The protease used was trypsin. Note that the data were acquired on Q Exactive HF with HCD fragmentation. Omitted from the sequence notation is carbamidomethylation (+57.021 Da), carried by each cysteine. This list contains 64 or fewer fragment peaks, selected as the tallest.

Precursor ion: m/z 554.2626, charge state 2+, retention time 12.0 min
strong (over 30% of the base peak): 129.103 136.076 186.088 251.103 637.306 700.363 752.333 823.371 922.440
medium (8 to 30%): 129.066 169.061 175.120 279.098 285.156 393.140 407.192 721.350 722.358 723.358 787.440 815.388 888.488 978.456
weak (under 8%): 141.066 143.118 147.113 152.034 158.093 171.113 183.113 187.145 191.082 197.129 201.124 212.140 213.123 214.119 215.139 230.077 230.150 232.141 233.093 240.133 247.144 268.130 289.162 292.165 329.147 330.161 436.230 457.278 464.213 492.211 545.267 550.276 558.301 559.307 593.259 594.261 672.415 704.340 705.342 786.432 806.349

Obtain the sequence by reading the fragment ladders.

The precursor at m/z 554.2626, charge 2+, has a neutral mass of 1106.511 Da.

y-ion series, C-terminus onward, starting at 19.018 (water plus a proton):
y1 175.120: +156.102 = R
y2 289.162: +114.042 = N
y3 436.230: +147.068 = F
y4 550.276: +114.046 = N
y5 637.306: +87.030 = S
y6 752.333: +115.027 = D
y7 823.371: +71.038 = A
y8 922.440: +99.069 = V
Between the last y ion and the whole peptide (MH+): 185.08 = a gap consistent with A + N, or G + Q

b series from the N-terminal end, starting value H+ (1.007):
b2 186.088: +185.081 = a gap consistent with A + N, or G + Q
b3 285.156: +99.068 = V

Putting the steps together: [gap 185.081]VADSNFNR. This is not a full sequence.

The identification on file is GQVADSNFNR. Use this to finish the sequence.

185.081 Da is GQ, whose residues add up to 185.080.
Peptide mass: 1106.510 Da (calculated).

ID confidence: very strong, 99%
Peaks accounted for: [(143.118, "internal VA-CO"), (158.093, "a2"), (169.061, "b2-NH3"), (171.113, "internal VA"), (175.120, "y1"), (186.088, "b2"), (268.130, "b3-NH3"), (285.156, "b3"), (289.162, "y2"), (436.230, "y3"), (550.276, "y4"), (637.306, "y5"), (752.333, "y6"), (806.349, "y7-NH3"), (823.371, "y7"), (922.440, "y8")]